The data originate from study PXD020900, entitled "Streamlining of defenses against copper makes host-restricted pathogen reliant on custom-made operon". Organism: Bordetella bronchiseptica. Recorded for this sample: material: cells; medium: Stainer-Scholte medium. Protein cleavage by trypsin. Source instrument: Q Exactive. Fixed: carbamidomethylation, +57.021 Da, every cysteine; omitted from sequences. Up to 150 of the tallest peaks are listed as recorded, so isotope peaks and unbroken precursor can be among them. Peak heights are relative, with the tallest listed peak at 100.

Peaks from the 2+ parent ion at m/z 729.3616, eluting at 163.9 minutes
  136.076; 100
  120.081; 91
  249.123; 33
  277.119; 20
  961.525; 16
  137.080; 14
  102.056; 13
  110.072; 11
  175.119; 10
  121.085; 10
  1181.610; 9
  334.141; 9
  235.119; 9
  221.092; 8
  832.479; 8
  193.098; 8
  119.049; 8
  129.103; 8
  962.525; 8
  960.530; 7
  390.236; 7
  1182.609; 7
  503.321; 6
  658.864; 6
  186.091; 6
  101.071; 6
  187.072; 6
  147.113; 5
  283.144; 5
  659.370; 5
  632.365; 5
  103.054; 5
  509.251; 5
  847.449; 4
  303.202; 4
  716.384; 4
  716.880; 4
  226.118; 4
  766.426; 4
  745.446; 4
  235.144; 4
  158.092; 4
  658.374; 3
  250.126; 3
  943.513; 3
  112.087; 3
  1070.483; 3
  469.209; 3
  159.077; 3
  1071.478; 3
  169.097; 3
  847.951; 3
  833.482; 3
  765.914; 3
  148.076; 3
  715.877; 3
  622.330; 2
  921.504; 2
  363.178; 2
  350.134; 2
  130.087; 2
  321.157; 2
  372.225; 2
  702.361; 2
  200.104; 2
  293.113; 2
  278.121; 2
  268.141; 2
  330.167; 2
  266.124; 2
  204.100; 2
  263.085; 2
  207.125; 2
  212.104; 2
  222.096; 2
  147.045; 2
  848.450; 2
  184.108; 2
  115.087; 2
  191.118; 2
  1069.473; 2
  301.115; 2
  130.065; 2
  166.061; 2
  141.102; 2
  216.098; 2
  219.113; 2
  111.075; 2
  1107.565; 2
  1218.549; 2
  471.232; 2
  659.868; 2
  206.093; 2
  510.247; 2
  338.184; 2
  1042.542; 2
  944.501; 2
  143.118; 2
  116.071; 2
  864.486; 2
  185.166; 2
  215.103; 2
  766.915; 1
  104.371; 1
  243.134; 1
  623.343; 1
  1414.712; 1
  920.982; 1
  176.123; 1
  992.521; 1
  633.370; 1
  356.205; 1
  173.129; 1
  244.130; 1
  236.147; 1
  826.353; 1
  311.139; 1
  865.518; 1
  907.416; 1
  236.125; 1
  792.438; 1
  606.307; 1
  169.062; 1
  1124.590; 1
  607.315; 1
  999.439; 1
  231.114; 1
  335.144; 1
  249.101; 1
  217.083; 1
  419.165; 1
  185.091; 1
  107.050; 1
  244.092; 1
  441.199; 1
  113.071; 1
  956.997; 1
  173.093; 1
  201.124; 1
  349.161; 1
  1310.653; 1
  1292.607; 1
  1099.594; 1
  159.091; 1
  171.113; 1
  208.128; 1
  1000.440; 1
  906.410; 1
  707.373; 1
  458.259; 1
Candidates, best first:
1. FEGYESLELSGVK - 0.99
Molecular formula: C66H100N14O23; Theoretical neutral mass: 1456.7086 Da; Precursor mass error: +0.0 ppm; Bond coverage: 11 of 12; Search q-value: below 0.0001; From protein: Alanine--tRNA ligase (alaS, Q7WHL6); Taxon: Bordetella bronchiseptica; Stretches of unproven order: G11-V12
Peak identities: 102.056 [Imm-E], 120.081 [Imm-F], 121.085 [Imm-F iso1], 129.103 [y1-H2O+], 130.087 [y1-NH3+], 136.076 [Imm-Y], 137.080 [Imm-Y iso1], 147.113 [y1+], 159.077 [int EG-CO], 169.062 [int EG-H2O], 173.129 [int SL-CO], 187.072 [int EG], 201.124 [int SL], 217.083 [int ES], 226.118 [int SGV-H2O], 243.134 [int LE], 244.130 [int SGV], 249.123 [a2+], 250.126 [a2+ iso1], 277.119 [b2+], 278.121 [b2+ iso1], 293.113 [int YE], 303.202 [y3+], 330.167 [int ESL], 334.141 [b3+], 335.144 [b3+ iso1], 372.225 [y4-H2O+], 390.236 [y4+], 503.321 [y5+], 632.365 [y6+], 633.370 [y6+ iso1], 745.446 [y7+], 826.353 [b7+], 832.479 [y8+], 833.482 [y8+ iso1], 943.513 [y9-H2O+], 944.501 [y9-NH3+], 961.525 [y9+], 962.525 [y9+ iso1], 1107.565 [y10-NH3+], 1124.590 [y10+], 1181.610 [y11+], 1182.609 [y11+ iso1], 1310.653 [y12+]
Probable co-eluting peptide: YGENPHQTAAFYVDAQRPAGLLGNYR [z=4] - 175.119 [y1+], 221.092 [b2+], 338.184 [y2+], 350.134 [b3+], 509.251 [y4+], 622.330 [y5+], 792.438 [y7+], 960.530 [y9+], 1069.473 [b10+]